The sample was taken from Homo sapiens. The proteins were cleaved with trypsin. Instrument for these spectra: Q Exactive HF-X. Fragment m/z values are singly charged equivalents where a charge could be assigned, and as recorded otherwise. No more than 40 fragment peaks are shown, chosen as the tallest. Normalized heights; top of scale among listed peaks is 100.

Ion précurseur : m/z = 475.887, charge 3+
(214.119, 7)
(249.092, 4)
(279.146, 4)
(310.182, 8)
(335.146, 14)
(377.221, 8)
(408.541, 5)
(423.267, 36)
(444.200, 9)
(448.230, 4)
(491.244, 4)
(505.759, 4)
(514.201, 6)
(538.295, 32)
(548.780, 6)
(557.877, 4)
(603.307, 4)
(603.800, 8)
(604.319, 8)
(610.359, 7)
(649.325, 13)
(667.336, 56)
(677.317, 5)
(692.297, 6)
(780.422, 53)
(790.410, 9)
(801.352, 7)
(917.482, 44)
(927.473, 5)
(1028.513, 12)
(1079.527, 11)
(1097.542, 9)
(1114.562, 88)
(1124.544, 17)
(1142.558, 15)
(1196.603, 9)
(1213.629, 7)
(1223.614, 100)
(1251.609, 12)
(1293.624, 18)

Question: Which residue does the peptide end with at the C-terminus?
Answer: Arginine, i.e. R.

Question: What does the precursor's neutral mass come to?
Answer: The expression (m/z − 1.00728) × 3 evaluates to 1424.639 Da.

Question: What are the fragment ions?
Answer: 214.119 [b2] | 310.182 [y2] | 423.267 [y3] | 538.295 [y4] | 649.325 [y5-H2O] | 667.336 [y5] | 780.422 [y6] | 917.482 [y7] | 1028.513 [y8-NH3] | 1114.562 [y9-H3PO4] | 1213.629 [y10-H3PO4]

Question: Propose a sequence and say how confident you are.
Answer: NVS[+79.9663]QHLEDLER[+6.0201] 99%

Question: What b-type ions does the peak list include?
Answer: b2.